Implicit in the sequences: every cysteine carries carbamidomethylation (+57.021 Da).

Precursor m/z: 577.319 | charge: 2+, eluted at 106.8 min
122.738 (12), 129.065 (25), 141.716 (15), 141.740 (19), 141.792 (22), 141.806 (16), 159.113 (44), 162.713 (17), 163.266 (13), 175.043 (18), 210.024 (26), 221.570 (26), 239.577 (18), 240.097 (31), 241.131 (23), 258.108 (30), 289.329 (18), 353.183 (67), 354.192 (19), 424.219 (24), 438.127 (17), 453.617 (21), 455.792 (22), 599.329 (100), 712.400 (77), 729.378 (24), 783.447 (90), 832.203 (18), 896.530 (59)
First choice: EQLAIAEFAR(+6.02)
Match probability: 0.90
Next best: none
Modifications: a heavy SILAC label on R10; Calculated mass: 1152.6235 Da; Intensity explained: 52%; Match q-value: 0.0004; Neutral mass: 1152.623 Da; Residues whose order the peaks leave open: E1-Q2, A6-R10
Interpreted peaks: {"240.10": "b2-H2O", "258.11": "b2", "353.18": "b3-H2O", "424.22": "b4-H2O", "599.33": "y5", "712.40": "y6", "783.45": "y7", "896.53": "y8"}

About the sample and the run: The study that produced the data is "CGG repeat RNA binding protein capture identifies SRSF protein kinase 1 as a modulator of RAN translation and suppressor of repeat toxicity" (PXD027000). Organism of origin: Homo sapiens. The sample: strain: HEK293T; material: cells; extract: FLAG pull-down of PP7-tagged RNA. The digest was prepared with trypsin. Instrument: Orbitrap Fusion, HCD.